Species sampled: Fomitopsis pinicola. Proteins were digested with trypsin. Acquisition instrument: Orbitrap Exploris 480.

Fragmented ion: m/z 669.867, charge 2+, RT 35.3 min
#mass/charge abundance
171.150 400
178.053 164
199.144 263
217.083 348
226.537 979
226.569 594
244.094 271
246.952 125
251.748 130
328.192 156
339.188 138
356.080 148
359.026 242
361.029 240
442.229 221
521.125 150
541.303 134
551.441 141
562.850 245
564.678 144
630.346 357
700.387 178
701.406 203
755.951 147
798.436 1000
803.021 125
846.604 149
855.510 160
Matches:
* VVENVPAPTVDAK, highly likely
Modified residues: none
Formula: C59H99N15O20
Backbone bonds with an ion: 4 of 12
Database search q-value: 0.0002
Measured neutral mass: 1337.719 Da
Stretches of unproven order: E3-N4, P6-A7, P8-K13
Marked peaks: {"171.150": "a2", "199.144": "b2", "442.229": "b4", "541.303": "b5", "630.346": "y6", "798.436": "y8"}